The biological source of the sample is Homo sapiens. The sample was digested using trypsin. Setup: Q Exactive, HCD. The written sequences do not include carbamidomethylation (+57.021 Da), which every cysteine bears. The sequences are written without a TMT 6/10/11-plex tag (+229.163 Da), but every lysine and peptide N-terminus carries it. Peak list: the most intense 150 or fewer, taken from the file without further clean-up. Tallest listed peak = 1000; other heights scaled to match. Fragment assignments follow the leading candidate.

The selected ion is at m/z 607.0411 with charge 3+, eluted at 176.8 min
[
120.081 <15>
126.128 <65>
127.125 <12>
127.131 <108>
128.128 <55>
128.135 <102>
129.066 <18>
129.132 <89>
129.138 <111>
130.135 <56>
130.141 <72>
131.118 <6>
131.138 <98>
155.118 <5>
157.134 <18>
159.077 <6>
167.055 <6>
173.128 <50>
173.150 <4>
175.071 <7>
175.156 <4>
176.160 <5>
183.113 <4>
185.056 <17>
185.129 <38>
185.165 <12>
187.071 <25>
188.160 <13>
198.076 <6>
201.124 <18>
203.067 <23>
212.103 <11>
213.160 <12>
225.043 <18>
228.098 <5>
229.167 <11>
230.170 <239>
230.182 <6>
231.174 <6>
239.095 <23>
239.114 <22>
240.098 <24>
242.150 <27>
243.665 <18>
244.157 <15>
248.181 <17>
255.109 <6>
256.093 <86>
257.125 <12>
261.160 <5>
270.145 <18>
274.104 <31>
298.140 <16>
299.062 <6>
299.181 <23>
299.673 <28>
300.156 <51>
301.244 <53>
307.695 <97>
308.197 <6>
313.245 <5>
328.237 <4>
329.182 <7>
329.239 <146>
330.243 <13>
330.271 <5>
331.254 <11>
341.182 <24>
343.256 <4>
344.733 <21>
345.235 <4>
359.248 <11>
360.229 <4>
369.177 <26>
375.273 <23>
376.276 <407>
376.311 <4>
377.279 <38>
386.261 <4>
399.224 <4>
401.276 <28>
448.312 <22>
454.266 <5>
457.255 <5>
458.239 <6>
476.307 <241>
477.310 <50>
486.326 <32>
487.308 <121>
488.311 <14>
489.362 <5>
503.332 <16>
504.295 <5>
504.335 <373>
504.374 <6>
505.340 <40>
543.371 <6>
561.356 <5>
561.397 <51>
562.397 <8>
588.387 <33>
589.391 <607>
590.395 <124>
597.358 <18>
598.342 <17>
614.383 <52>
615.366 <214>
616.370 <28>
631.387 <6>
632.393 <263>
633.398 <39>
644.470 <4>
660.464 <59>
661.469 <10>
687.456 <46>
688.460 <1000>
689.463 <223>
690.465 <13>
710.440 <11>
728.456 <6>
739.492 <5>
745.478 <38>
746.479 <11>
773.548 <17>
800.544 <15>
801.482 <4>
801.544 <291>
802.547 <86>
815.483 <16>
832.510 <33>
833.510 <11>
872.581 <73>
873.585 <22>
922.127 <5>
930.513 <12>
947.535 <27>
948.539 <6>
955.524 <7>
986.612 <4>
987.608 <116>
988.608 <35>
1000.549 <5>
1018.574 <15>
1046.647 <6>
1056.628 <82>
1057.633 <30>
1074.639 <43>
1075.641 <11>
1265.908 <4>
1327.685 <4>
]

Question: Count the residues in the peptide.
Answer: Residue count: 12.

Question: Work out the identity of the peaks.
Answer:
120.081  imm. F
126.128  reporter
127.125  reporter
127.131  reporter
128.128  reporter
128.135  reporter
129.132  reporter
129.138  reporter
130.135  reporter
130.141  reporter
131.138  reporter
157.134  int. IA-CO
159.077  int. AD-CO
173.128  int. SL-CO
175.071  int. DS-CO
183.113  int. SL-H2O
185.056  int. DS-H2O
185.129  int. IA
185.165  int. LV-CO
187.071  int. AD
201.124  int. SL
203.067  int. DS
213.160  int. LV
230.170  intact tag
231.174  intact tag M+1
242.150  int. LQ
244.157  y(2)-NH3^2
256.093  int. ADS-H2O
257.125  int. QQ
261.160  int. FL
274.104  int. ADS
300.156  int. IAD
301.244  a(1)
329.182  int. SLQ
329.239  b(1)
330.243  b(1) M+1
359.248  y(1)-NH3
360.229  int. FLV
376.276  y(1)
377.279  y(1) M+1
399.224  int. VIAD
448.312  a(2)
476.307  b(2)
477.310  b(2) M+1
486.326  y(2)-H2O
487.308  y(2)-NH3
488.311  y(2)-NH3 M+1
504.335  y(2)
505.340  y(2) M+1
561.397  a(3)
562.397  a(3) M+1
589.391  b(3)
590.395  b(3) M+1
614.383  y(3)-H2O
615.366  y(3)-NH3
616.370  y(3)-NH3 M+1
632.393  y(3)
633.398  y(3) M+1
660.464  a(4)
661.469  a(4) M+1
688.460  b(4)
689.463  b(4) M+1
690.465  b(4) M+2
728.456  y(4)-NH3
745.478  y(4)
746.479  y(4) M+1
773.548  a(5)
801.544  b(5)
802.547  b(5) M+1
815.483  y(5)-NH3
832.510  y(5)
833.510  y(5) M+1
872.581  b(6)
873.585  b(6) M+1
930.513  y(6)-NH3
947.535  y(6)
948.539  y(6) M+1
987.608  b(7)
988.608  b(7) M+1
1018.574  y(7)
1046.647  a(8)
1056.628  b(8)-H2O
1057.633  b(8)-H2O M+1
1074.639  b(8)
1075.641  b(8) M+1

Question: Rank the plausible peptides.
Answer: VFLVIADSLQQK (0.99)

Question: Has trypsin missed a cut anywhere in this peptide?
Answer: Zero missed sites.

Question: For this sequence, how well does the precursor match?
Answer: The calculated m/z equals 607.0413; accordingly, the error equals -0.3 ppm.

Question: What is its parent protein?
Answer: Protein furry homolog-like (FRYL, O94915), residues 453 to 464.

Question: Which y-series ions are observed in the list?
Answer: y1, y2, y3, y4, y5, y6 and y7.